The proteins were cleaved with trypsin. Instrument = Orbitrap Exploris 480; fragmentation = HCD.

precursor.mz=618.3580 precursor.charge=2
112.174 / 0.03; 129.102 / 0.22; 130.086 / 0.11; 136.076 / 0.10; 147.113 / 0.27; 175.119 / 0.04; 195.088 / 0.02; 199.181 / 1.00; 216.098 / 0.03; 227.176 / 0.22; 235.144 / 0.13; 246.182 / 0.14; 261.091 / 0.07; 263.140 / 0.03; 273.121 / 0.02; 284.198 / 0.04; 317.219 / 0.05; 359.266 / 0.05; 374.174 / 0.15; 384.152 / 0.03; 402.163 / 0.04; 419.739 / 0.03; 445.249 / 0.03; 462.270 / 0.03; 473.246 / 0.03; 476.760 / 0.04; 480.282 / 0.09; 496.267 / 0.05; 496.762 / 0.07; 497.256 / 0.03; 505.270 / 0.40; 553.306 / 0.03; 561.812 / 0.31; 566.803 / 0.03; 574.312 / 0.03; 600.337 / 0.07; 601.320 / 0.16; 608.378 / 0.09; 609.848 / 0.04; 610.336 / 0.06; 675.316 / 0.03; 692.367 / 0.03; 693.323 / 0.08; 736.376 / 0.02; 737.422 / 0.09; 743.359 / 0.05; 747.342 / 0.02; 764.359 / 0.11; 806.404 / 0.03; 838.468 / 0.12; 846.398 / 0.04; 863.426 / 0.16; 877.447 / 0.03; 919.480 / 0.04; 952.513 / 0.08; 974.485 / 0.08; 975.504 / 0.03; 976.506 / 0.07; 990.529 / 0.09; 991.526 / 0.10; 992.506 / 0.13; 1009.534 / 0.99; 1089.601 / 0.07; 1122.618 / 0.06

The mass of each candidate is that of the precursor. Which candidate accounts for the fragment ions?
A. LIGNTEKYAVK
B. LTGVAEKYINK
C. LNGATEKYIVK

Answer A: LIGNTEKYAVK. Count of matched b and y ions: 18 for A, 4 for B and 8 for C.

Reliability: 99%
Ion assignments: 147.113 y1; 246.182 y2; 317.219 y3; 480.282 y4; 608.378 y5; 737.422 y6; 838.468 y7; 419.739 y7(2+); 952.513 y8; 476.760 y8(2+); 1009.534 y9; 505.270 y9(2+); 1122.618 y10; 561.812 y10(2+); 227.176 b2; 284.198 b3; 990.529 b9; 1089.601 b10; 129.102 y1-H2O; 130.086 y1-NH3; 462.270 y4-H2O; 991.526 y9-H2O; 992.506 y9-NH3; 496.267 y9-H2O(2+); 496.762 y9-NH3(2+); 199.181 a2; 216.098 int NT; 273.121 int GNT; 402.163 int GNTE; 136.076 imm. Y